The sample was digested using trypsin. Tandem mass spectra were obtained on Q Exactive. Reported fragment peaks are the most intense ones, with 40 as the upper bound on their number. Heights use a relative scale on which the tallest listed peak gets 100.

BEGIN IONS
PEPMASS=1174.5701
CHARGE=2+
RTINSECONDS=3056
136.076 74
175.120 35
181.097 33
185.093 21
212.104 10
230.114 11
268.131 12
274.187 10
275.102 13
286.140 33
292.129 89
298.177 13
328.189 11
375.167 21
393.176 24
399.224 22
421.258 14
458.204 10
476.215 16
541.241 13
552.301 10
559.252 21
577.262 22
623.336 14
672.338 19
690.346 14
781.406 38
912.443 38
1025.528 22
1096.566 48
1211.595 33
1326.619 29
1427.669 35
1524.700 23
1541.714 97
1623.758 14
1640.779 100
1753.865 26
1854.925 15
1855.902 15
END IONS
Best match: YQTTTIVNTDDALMGTAMFVR
Certainty: high, 99%
Mods: none; Formula: C101H162N26O34S2; Calculated monoisotopic mass: 2347.1188 Da; Precursor error: +2.9 ppm; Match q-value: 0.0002; Neutral mass: 2347.126 Da; Order taken from the database: Y1-Q2, G15-T16
Assignments: {"y(1)": 175.120, "y(2)": 274.187, "y(3)": 421.258, "y(4)": 552.301, "y(5)": 623.336, "y(7)": 781.406, "y(8)": 912.443, "y(9)": 1025.528, "y(10)": 1096.566, "y(11)": 1211.595, "y(12)": 1326.619, "y(13)": 1427.669, "y(14)": 1541.714, "y(15)": 1640.779, "y(16)": 1753.865, "y(17)": 1854.925, "b(2)": 292.129, "b(3)": 393.176, "y(14)-NH3": 1524.700, "y(15)-NH3": 1623.758, "b(2)-NH3": 275.102, "b(3)-H2O": 375.167, "b(4)-H2O": 476.215, "b(5)-H2O": 577.262, "b(6)-H2O": 690.346, "int. QT-H2O": 212.104, "int. QT": 230.114, "immonium Y": 136.076}